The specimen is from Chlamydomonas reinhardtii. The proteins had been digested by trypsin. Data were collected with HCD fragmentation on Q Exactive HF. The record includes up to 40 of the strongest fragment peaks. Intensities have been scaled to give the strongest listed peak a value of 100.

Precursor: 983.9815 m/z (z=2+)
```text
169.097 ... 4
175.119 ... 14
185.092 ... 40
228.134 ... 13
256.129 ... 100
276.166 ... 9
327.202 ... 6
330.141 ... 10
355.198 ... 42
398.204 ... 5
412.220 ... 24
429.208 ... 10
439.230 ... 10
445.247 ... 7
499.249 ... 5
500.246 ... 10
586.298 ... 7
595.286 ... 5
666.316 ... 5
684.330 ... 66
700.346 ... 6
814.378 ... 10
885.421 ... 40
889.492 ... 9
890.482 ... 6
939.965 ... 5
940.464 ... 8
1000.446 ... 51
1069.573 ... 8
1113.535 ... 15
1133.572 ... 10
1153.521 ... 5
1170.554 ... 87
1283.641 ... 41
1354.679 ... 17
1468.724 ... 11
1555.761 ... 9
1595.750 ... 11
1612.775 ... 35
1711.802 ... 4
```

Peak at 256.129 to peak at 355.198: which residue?
The residue matching the gap of 99.069 is valine (V), residue mass 99.068.

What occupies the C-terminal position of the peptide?
Arginine [R].

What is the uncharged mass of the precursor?
The calculation (m/z − 1.00728) × 2 returns 1965.948 Da.

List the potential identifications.
(+42.01)-AAAVGSNALGIDANNFYTR (99%)

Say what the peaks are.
{"175.119": "y1", "185.092": "b2", "228.134": "a3", "256.129": "b3", "276.166": "y2", "327.202": "a4", "330.141": "GSNA internal", "355.198": "b4", "412.220": "b5", "439.230": "y3", "499.249": "b6", "586.298": "y4", "595.286": "b7-H2O", "666.316": "b8-H2O", "684.330": "b8", "700.346": "y5", "814.378": "y6", "885.421": "y7", "1000.446": "y8", "1113.535": "y9", "1153.521": "y10-NH3", "1170.554": "y10", "1283.641": "y11", "1354.679": "y12", "1468.724": "y13", "1555.761": "y14", "1595.750": "y15-NH3", "1612.775": "y15"}

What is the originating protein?
Uncharacterized protein (CHLRE_03g176050v5, A0A2K3DXE1), residues 2 to 20.

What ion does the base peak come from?
m/z: 256.129 | Ion: b3 | Description: the first 3 residues (AAA), charge 1+

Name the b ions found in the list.
b2, b3, b4, b5, b6 and b8.

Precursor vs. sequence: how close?
From the calculated m/z, 983.9845, an error of -3.1 ppm follows.